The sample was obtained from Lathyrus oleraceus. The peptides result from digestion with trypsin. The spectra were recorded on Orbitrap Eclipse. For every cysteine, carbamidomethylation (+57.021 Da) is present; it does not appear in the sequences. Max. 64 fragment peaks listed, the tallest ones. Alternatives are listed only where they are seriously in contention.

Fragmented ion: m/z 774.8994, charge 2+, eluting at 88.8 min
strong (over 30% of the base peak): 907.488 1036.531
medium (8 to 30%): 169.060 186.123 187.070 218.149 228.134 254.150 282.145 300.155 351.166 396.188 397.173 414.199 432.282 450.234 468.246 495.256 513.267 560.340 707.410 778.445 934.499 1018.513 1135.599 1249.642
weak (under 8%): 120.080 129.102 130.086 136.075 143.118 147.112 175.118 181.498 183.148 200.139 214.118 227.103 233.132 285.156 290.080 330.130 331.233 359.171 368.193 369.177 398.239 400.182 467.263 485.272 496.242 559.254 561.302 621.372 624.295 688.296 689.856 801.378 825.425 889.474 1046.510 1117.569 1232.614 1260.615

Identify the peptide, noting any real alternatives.
EGINVEEAFQTIAK (confidence 0.99)

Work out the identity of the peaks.
1036.531 → y9
907.488 → y8
1249.642 → y11
778.445 → y7
1135.599 → y10
707.410 → y6
495.256 → b5-H2O
396.188 → b4-H2O
432.282 → y4
186.123 → NV-CO internal
218.149 → y2
1018.513 → y9-H2O
187.070 → b2
169.060 → b2-H2O
414.199 → b4
513.267 → b5
560.340 → y5
228.134 → IN internal
397.173 → b4-NH3
300.155 → b3
282.145 → b3-H2O
129.102 → y1-H2O
331.233 → y3
147.112 → y1
120.080 → F immonium
496.242 → b5-NH3
889.474 → y8-H2O
214.118 → NV internal
485.272 → a5
130.086 → y1-NH3
200.139 → y2-H2O
624.295 → b6-H2O
1232.614 → y11-NH3
285.156 → GIN internal
330.130 → EEA internal

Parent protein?
Ras-related protein Rab7 (P31022, Pisum sativum), residues 161 to 174.

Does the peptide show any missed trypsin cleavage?
The peptide contains none.

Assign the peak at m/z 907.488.
m/z 907.488 = y8; the last 8 residues (EAFQTIAK), charge 1+.

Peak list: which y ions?
y1, y2, y3, y4, y5, y6, y7, y8, y9, y10 and y11.